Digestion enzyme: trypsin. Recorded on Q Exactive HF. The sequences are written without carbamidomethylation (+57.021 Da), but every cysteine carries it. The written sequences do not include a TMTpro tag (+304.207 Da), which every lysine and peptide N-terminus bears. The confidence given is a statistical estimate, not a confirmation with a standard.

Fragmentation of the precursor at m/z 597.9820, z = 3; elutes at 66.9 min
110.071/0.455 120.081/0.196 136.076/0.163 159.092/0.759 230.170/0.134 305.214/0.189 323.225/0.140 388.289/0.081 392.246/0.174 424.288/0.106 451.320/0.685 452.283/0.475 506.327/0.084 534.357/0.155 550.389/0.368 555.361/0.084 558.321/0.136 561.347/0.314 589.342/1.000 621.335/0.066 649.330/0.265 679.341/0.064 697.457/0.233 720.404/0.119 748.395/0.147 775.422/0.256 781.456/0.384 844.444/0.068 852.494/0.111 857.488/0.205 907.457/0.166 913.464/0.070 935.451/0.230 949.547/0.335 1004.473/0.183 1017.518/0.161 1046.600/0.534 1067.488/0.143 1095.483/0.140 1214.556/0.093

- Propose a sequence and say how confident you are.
  1. FHWCCFVK: 99%

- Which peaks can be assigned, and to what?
  110.07 = imm H, 120.08 = imm F, 159.09 = imm W, 305.21 = whole tag, 424.29 = a(1), 451.32 = y(1), 452.28 = b(1), 550.39 = y(2), 561.35 = a(2), 589.34 = b(2), 697.46 = y(3), 775.42 = b(3), 857.49 = y(4), 907.46 = a(4), 935.45 = b(4), 1017.52 = y(5), 1067.49 = a(5), 1095.48 = b(5)

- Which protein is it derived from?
  Protein Wnt-4 (Wnt4, Q9QXQ5), residues 330 to 337; the same sequence is also encoded elsewhere (other genes: 2).

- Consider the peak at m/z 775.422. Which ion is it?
  Peak m/z 775.422 -> b(3): the first 3 residues (FHW), charge 1+.